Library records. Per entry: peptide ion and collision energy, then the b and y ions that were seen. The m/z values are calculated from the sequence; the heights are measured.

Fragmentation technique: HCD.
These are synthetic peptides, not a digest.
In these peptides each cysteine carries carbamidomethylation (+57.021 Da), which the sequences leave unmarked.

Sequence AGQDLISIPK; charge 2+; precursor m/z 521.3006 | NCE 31
- mz[129.066] = 17 (b2)
- mz[147.113] = 19 (y1)
- mz[244.166] = 100 (y2)
- mz[257.124] = 13 (b3)
- mz[357.250] = 9 (y3)
- mz[372.151] = 13 (b4)
- mz[444.282] = 36 (y4)
- mz[457.271] = 10 (y8(2+))
- mz[485.235] = 10 (b5)
- mz[485.782] = 4 (y9(2+))
- mz[557.366] = 32 (y5)
- mz[598.320] = 3 (b6)
- mz[670.450] = 15 (y6)
- mz[685.352] = 6 (b7)
- mz[785.477] = 43 (y7)
- mz[913.535] = 5 (y8)
- mz[970.557] = 7 (y9)

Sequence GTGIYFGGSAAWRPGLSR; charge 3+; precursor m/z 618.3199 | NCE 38
- mz[159.076] = 8 (b2)
- mz[175.119] = 20 (y1)
- mz[216.098] = 6 (b3)
- mz[262.151] = 3 (y2)
- mz[329.182] = 5 (b4)
- mz[343.209] = 1 (y6(2+))
- mz[432.257] = 2 (y4)
- mz[436.248] = 3 (y7(2+))
- mz[471.767] = 3 (y8(2+))
- mz[492.245] = 1 (b5)
- mz[507.286] = 4 (y9(2+))
- mz[529.309] = 34 (y5)
- mz[550.802] = 4 (y10(2+))
- mz[579.312] = 9 (y11(2+))
- mz[607.823] = 78 (y12(2+))
- mz[681.357] = 86 (y13(2+))
- mz[762.889] = 100 (y14(2+))
- mz[819.431] = 3 (y15(2+))
- mz[847.942] = 11 (y16(2+))
- mz[1013.564] = 1 (y9)
- mz[1214.639] = 2 (y12)

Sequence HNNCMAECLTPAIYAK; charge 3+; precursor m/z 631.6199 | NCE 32
- mz[147.113] = 12 (y1)
- mz[218.150] = 9 (y2)
- mz[252.109] = 10 (b2)
- mz[263.595] = 7 (b4(2+))
- mz[329.115] = 9 (b5(2+))
- mz[331.697] = 26 (y6(2+))
- mz[364.634] = 11 (b6(2+))
- mz[366.152] = 5 (b3)
- mz[381.213] = 35 (y3)
- mz[382.221] = 11 (y7(2+))
- mz[429.155] = 11 (b7(2+))
- mz[494.297] = 15 (y4)
- mz[509.170] = 4 (b8(2+))
- mz[526.183] = 51 (b4)
- mz[565.334] = 11 (y5)
- mz[616.236] = 6 (b10(2+))
- mz[657.223] = 47 (b5)
- mz[662.387] = 100 (y6)
- mz[700.281] = 6 (b12(2+))
- mz[728.260] = 48 (b6)
- mz[763.435] = 58 (y7)
- mz[857.303] = 55 (b7)
- mz[876.519] = 27 (y8)
- mz[1017.334] = 32 (b8)
- mz[1036.550] = 12 (y9)
- mz[1130.418] = 5 (b9)
- mz[1165.592] = 9 (y10)

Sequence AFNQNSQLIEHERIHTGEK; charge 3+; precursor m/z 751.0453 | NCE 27
- mz[147.113] = 13 (y1)
- mz[219.113] = 22 (b2)
- mz[420.738] = 8 (y7(2+))
- mz[434.225] = 12 (y4)
- mz[618.310] = 13 (y10(2+))
- mz[674.852] = 14 (y11(2+))
- mz[838.939] = 39 (y14(2+))
- mz[895.961] = 100 (y15(2+))
- mz[959.980] = 43 (b16(2+))
- mz[959.990] = 43 (y16(2+))
- mz[1017.012] = 90 (y17(2+))

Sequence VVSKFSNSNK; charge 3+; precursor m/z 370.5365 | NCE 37
- mz[147.113] = 61 (y1)
- mz[199.144] = 10 (b2)
- mz[261.156] = 46 (y2)
- mz[348.188] = 37 (y3)
- mz[412.717] = 8 (y7(2+))
- mz[462.231] = 22 (y4)
- mz[549.263] = 71 (y5)
- mz[696.331] = 100 (y6)
- mz[824.426] = 6 (y7)
- mz[911.458] = 12 (y8)

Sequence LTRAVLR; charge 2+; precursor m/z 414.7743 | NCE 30
- mz[175.119] = 100 (y1)
- mz[215.139] = 12 (b2)
- mz[271.176] = 8 (b5(2+))
- mz[288.203] = 11 (y2)
- mz[307.708] = 9 (y5(2+))
- mz[358.232] = 10 (y6(2+))
- mz[371.240] = 9 (b3)
- mz[387.271] = 10 (y3)
- mz[442.277] = 3 (b4)
- mz[458.309] = 34 (y4)
- mz[541.346] = 37 (b5)
- mz[654.430] = 42 (b6)

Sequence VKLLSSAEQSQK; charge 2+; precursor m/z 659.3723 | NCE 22
- mz[147.113] = 9 (y1)
- mz[228.171] = 65 (b2)
- mz[275.171] = 3 (y2)
- mz[341.255] = 23 (b3)
- mz[362.203] = 9 (y3)
- mz[454.339] = 29 (b4)
- mz[489.249] = 2 (y9(2+))
- mz[490.262] = 12 (y4)
- mz[541.371] = 12 (b5)
- mz[545.791] = 3 (y10(2+))
- mz[609.838] = 26 (y11(2+))
- mz[619.305] = 10 (y5)
- mz[628.403] = 7 (b6)
- mz[690.342] = 13 (y6)
- mz[699.440] = 6 (b7)
- mz[777.374] = 29 (y7)
- mz[828.483] = 9 (b8)
- mz[864.406] = 79 (y8)
- mz[956.541] = 5 (b9)
- mz[977.490] = 58 (y9)
- mz[1043.573] = 4 (b10)
- mz[1090.574] = 100 (y10)
- mz[1171.632] = 8 (b11)

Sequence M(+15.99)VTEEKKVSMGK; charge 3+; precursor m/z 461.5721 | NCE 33
- mz[147.113] = 21 (y1)
- mz[204.134] = 38 (y2)
- mz[247.111] = 16 (b2)
- mz[325.189] = 14 (y6(2+))
- mz[335.175] = 17 (y3)
- mz[348.159] = 2 (b3)
- mz[389.236] = 26 (y7(2+))
- mz[422.207] = 46 (y4)
- mz[453.758] = 13 (y8(2+))
- mz[518.279] = 10 (y9(2+))
- mz[521.275] = 46 (y5)
- mz[568.803] = 100 (y10(2+))
- mz[618.337] = 20 (y11(2+))
- mz[649.370] = 26 (y6)
- mz[777.465] = 12 (y7)
- mz[906.508] = 12 (y8)

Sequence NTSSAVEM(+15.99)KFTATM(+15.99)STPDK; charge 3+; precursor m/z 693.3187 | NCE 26
- mz[147.113] = 5 (y1)
- mz[216.098] = 46 (b2)
- mz[359.193] = 11 (y3)
- mz[398.181] = 2 (y7(2+))
- mz[460.240] = 2 (y4)
- mz[547.272] = 6 (y5)
- mz[556.258] = 1 (b10(2+))
- mz[560.267] = 2 (b6)
- mz[694.308] = 10 (y6)
- mz[695.323] = 8 (y12(2+))
- mz[759.844] = 12 (y13(2+))
- mz[795.355] = 11 (y7)
- mz[809.379] = 22 (y14(2+))
- mz[844.897] = 18 (y15(2+))
- mz[866.392] = 14 (y8)
- mz[888.413] = 36 (y16(2+))
- mz[931.929] = 100 (y17(2+))
- mz[967.440] = 10 (y9)
- mz[982.453] = 6 (y18(2+))
- mz[1114.509] = 6 (y10)